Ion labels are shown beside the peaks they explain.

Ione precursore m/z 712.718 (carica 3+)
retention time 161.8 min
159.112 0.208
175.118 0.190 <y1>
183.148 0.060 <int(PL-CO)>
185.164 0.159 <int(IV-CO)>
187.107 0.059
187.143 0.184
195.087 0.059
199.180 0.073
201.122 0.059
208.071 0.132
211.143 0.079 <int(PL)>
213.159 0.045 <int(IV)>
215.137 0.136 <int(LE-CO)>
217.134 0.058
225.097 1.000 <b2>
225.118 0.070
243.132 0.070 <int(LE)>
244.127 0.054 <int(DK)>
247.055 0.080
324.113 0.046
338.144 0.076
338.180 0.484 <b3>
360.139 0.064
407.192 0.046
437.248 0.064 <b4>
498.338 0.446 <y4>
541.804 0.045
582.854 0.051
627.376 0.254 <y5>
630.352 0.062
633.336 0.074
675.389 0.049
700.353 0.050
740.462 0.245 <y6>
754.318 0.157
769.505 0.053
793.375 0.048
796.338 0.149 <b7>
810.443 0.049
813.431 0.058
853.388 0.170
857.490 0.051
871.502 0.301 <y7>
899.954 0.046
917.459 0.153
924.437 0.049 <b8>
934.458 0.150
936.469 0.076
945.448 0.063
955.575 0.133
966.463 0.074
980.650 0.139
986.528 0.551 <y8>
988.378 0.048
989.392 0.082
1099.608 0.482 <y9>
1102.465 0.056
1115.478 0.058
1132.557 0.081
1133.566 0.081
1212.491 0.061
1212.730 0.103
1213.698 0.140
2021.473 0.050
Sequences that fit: {"SHIVDEDKLLDMLEPLLR": "99%"}
Mods: none | Explained intensity: 56% | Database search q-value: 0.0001 | From protein: Adenylate kinase isoenzyme 6 homolog FAP7 (FAP7, Q12055) | Residues: 58-75 | Protein's organism: Saccharomyces cerevisiae | Neutral mass: 2135.132 Da | Residues whose order the peaks leave open: S1-H2, D5-D7, P15-L17

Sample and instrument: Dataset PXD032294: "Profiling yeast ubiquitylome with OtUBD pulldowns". The sample is from Saccharomyces cerevisiae. Recorded for this sample: material: whole cell lysate, affinity pulldown eluate; medium: YPD; time: mid-exponential phase. Proteins were digested with trypsin. These spectra were measured on Q Exactive.